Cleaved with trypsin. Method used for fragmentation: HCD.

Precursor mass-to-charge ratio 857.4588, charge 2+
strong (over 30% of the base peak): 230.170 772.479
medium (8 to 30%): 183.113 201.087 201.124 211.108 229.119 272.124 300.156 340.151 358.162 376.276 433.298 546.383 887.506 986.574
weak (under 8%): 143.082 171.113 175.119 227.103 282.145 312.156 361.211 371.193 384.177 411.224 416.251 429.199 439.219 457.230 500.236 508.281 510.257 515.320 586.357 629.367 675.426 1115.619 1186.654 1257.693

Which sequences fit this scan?
#1 EVEVAAEVDPELGK(+229.16) (prob. 99%)

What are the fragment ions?
y(1) at 376.276 | y(2) at 433.298 | y(3) at 546.383 | y(4) at 675.426 | y(5) at 772.479 | y(6) at 887.506 | y(7) at 986.574 | y(8) at 1115.619 | y(9) at 1186.654 | y(10) at 1257.693 | b(2) at 229.119 | b(3) at 358.162 | b(4) at 457.230 | b(2)-H2O at 211.108 | b(3)-H2O at 340.151 | b(4)-H2O at 439.219 | b(5)-H2O at 510.257 | a(2) at 201.124 | internal-AA at 143.082 | internal-VA at 171.113 | internal-AE at 201.087 | internal-PE at 227.103 | internal-AAE at 272.124 | internal-EVA-H2O at 282.145 | internal-EVA at 300.156 | internal-VDP at 312.156 | internal-EVAA at 371.193 | tag ion at 230.170

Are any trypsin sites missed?
None.

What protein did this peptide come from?
polyribonucleotide nucleotidyltransferase (PNPase, Q5U1D1), residues 269 to 282.

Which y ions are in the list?
y1, y2, y3, y4, y5, y6, y7, y8, y9 and y10.